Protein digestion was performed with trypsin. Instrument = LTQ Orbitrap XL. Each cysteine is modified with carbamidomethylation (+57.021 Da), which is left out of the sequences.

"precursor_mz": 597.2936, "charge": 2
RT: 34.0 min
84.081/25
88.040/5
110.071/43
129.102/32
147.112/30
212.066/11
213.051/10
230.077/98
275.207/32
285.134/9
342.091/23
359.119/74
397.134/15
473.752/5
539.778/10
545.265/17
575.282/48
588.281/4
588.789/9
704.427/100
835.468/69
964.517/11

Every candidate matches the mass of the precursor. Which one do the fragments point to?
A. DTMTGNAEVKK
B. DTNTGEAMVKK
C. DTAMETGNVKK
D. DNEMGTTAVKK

D, peptide DNEMGTTAVKK.

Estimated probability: 99%
Fragment assignments: y_7 704.427; b_2 230.077; b_3 359.119; y_8 835.468; y_2 275.207; y_1-H2O 129.102; y_1 147.112; imm K-NH3 84.081; b_3-NH3 342.091; y_9 964.517; b_2-H2O 212.066; b_2-NH3 213.051; y_10²⁺ 539.778; a_1 88.040; y_9-H2O²⁺ 473.752